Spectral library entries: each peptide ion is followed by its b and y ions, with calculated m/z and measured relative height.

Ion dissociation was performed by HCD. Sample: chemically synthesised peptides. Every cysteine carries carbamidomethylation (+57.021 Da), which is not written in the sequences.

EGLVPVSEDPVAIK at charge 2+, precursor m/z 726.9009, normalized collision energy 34
147.113,0.11 [y1] 187.071,0.36 [b2] 260.197,0.03 [y2]
300.155,0.62 [b3] 331.234,0.05 [y3] 399.224,0.05 [b4]
496.277,0.03 [b5] 527.355,0.39 [y5] 527.793,0.17 [y10^2]
577.327,0.02 [y11^2] 642.382,0.09 [y6] 662.380,0.01 [y13^2]
771.425,0.03 [y7] 858.457,0.25 [y8] 957.525,0.10 [y9]
1054.578,1.00 [y10] 1153.646,0.03 [y11]

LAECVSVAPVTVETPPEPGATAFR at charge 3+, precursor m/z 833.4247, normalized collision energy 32
175.119,0.21 [y1] 185.128,0.11 [b2] 314.171,0.09 [b3]
322.187,0.04 [y2] 360.195,0.16 [y7^2] 393.224,0.05 [y3]
473.243,0.07 [y9^2] 474.202,0.04 [b4] 494.272,0.05 [y4]
521.769,1.00 [y10^2] 565.309,0.03 [y5] 572.293,0.08 [y11^2]
573.270,0.14 [b5] 622.331,0.07 [y6] 636.815,0.01 [y12^2]
660.302,0.04 [b6] 719.383,0.32 [y7] 759.371,0.05 [b7]
786.407,0.07 [y15^2] 830.408,0.13 [b8] 834.933,0.01 [y16^2]
848.426,0.09 [y8] 870.452,0.01 [y17^2] 927.460,0.02 [b9]
945.479,0.33 [y9] 1026.529,0.02 [b10] 1042.532,0.67 [y10]
1127.577,0.03 [b11] 1143.579,0.12 [y11] 1226.645,0.02 [b12]
1272.622,0.10 [y12] 1371.690,0.01 [y13] 1472.738,0.02 [y14]
1571.806,0.01 [y15] 1650.841,0.01 [b16]

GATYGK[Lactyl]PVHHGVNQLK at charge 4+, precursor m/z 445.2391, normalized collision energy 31
129.066,0.34 [b2] 147.113,0.81 [y1] 230.114,0.25 [b3]
260.197,0.14 [y2] 325.661,0.01 [b6^2] 374.187,0.02 [b7^2]
374.189,0.02 [b10^3] 376.881,0.15 [y10^3] 388.255,0.02 [y3]
393.196,0.05 [b11^3] 398.227,0.15 [y7^2] 423.721,0.07 [b8^2]
426.219,0.05 [b12^3] 462.593,0.08 [y12^3] 464.234,0.05 [b13^3]
466.757,0.54 [y8^2] 502.298,0.15 [y4] 516.948,0.05 [y13^3]
544.615,0.01 [b15^3] 550.630,0.04 [y14^3] 564.817,1.00 [y10^2]
601.367,0.04 [y5] 658.388,0.31 [y6] 664.875,0.05 [y11^2]
693.386,0.83 [y12^2] 695.847,0.01 [b13^2] 774.918,0.04 [y13^2]
795.447,0.23 [y7] 932.506,0.07 [y8] 1031.574,0.02 [y9]
1128.627,0.05 [y10]

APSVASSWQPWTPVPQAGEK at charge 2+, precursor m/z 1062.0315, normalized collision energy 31
147.113,0.10 [y1] 169.097,0.06 [b2] 256.129,0.11 [b3]
276.155,0.01 [y2] 333.177,0.12 [y3] 355.198,0.23 [b4]
404.214,0.14 [y4] 426.235,0.22 [b5] 513.267,0.12 [b6]
532.273,0.06 [y5] 600.299,0.09 [b7] 629.325,1.00 [y6]
669.346,0.01 [y12^2] 728.394,0.05 [y7] 786.378,0.09 [b8]
825.446,0.57 [y8] 914.437,0.23 [b9] 926.494,0.25 [y9]
934.471,0.08 [y17^2] 1011.489,0.02 [b10] 1026.513,0.04 [y19^2]
1112.573,0.06 [y10] 1197.569,0.02 [b11] 1209.626,0.77 [y11]
1298.616,0.04 [b12] 1337.685,0.07 [y12] 1395.669,0.01 [b13]
1494.738,0.01 [b14] 1523.764,0.07 [y13] 1610.796,0.07 [y14]
1697.828,0.07 [y15] 1768.865,0.04 [y16] 1867.934,0.01 [y17]
1954.966,0.01 [y18]

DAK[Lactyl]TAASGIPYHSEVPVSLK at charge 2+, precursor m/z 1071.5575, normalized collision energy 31
147.113,0.35 [y1] 187.071,0.09 [b2] 260.197,0.02 [y2]
347.229,0.48 [y3] 387.187,0.45 [b3] 446.297,0.02 [y4]
488.235,0.41 [b4] 543.350,0.92 [y5] 559.272,0.18 [b5]
628.338,0.38 [y11^2] 630.309,0.17 [b6] 642.419,0.09 [y6]
686.331,0.17 [b13^2] 717.341,0.14 [b7] 771.461,0.02 [y7]
774.363,0.07 [b8] 858.493,0.25 [y8] 887.447,0.16 [b9]
978.525,0.49 [y18^2] 995.552,0.03 [y9] 1255.668,1.00 [y11]
1500.697,0.08 [b14] 1599.765,0.08 [b15] 1755.928,0.03 [y17]
1882.918,0.01 [b18]

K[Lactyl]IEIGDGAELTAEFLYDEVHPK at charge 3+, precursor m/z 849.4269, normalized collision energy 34
147.113,0.94 [y1] 244.166,1.00 [y2] 314.207,0.93 [b2]
381.224,0.46 [y3] 443.250,0.71 [b3] 556.334,0.40 [b4]
887.426,0.58 [y7] 967.463,0.51 [y17^2] 985.484,0.52 [b9]
1000.510,0.42 [y8] 1147.578,0.91 [y9]

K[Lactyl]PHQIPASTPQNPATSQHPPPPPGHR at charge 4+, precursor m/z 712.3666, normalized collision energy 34
175.119,0.11 [y1] 282.150,0.02 [b4^2] 282.156,0.02 [y5^2]
298.176,0.04 [b2] 330.682,0.07 [y6^2] 331.179,0.03 [y9^3]
338.692,0.05 [b5^2] 379.209,0.23 [y7^2] 387.219,0.06 [b6^2]
422.737,0.06 [b7^2] 427.735,0.29 [y8^2] 435.235,0.03 [b3]
460.237,0.02 [y13^3] 466.252,0.06 [y4] 466.253,0.06 [b8^2]
492.588,0.04 [y14^3] 496.265,0.02 [y9^2] 563.294,0.17 [b4]
563.305,0.17 [y5] 603.810,0.03 [y11^2] 605.640,0.10 [y17^3]
629.333,0.01 [b11^2] 654.334,0.06 [y12^2] 660.358,0.20 [y6]
676.378,0.41 [b5] 689.852,0.05 [y13^2] 738.379,0.49 [y14^2]
757.410,0.27 [y7] 795.400,0.24 [y15^2] 844.468,0.11 [b7]
854.463,1.00 [y8] 859.430,0.08 [y16^2] 891.449,0.03 [b25^3]
907.956,0.28 [y17^2] 931.500,0.07 [b8] 958.480,0.02 [y18^2]
991.522,0.10 [y9] 1001.996,0.02 [y19^2] 1032.547,0.20 [b9]
1037.514,0.02 [y20^2] 1206.612,0.04 [y23^2] 1206.613,0.04 [y11]
1257.659,0.02 [b11] 1307.660,0.03 [y12] 1371.702,0.02 [b12]
1475.750,0.03 [y14]

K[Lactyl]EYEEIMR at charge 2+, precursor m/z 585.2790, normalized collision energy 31
175.119,0.71 [y1] 306.159,0.12 [y2] 330.166,0.41 [b2]
339.168,0.07 [y5^2] 419.243,0.15 [y3] 493.229,0.19 [b3]
548.286,0.11 [y4] 622.272,0.04 [b4] 677.329,0.25 [y5]
751.314,0.04 [b5] 840.392,1.00 [y6] 864.399,0.01 [b6]
969.435,0.39 [y7]